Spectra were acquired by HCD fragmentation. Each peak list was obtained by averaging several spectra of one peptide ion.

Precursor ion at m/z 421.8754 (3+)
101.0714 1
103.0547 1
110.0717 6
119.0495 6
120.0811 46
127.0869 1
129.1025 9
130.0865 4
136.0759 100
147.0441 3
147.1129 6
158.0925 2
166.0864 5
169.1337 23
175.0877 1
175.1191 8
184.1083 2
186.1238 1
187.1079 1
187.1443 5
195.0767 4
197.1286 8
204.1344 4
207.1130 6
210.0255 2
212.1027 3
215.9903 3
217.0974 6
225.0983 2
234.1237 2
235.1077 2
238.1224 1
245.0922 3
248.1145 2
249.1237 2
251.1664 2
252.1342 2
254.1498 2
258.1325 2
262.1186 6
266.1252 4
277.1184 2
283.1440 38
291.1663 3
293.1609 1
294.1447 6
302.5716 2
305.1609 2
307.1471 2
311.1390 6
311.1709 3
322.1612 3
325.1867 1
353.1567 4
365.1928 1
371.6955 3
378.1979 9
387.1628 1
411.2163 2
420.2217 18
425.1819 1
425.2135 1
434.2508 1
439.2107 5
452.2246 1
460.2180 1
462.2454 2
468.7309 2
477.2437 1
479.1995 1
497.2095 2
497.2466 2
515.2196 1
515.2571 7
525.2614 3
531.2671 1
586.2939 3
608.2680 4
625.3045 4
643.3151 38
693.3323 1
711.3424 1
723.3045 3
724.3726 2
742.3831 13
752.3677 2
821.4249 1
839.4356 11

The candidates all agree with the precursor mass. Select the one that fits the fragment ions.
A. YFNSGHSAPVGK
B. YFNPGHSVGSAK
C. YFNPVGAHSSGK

Candidate C. Matched b and y ions per candidate: 7 for A, 8 for B and 16 for C.

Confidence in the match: secure
Annotated peaks:
y1 147.1129
y2 204.1344
y3 291.1663
y4 378.1979
y5 515.2571
y5^2 258.1325
y6 586.2939
y7 643.3151
y7^2 322.1612
y8 742.3831
y8^2 371.6955
y9 839.4356
y9^2 420.2217
y10^2 477.2437
b2 311.1390
b3 425.1819
y1-18 129.1025
y1-17 130.0865
y2-18 186.1238
y2-17 187.1079
y5-18 497.2466
y5-18^2 249.1237
y7-18 625.3045
y8-18 724.3726
y9-18 821.4249
y9-18^2 411.2163
y10-17^2 468.7309
a2 283.1440
int PV-28 169.1337
int NP-28 184.1083
int PV 197.1286
int NP 212.1027
int HS 225.0983
int FN-28 234.1237
int PVG 254.1498
int FN 262.1186
int GAH 266.1252
int NPV 311.1709
int PVGA 325.1867
int GAHS 353.1567
int VGAH 365.1928
int PVGAH 462.2454
imm H 110.0717
imm F 120.0811
imm Y 136.0759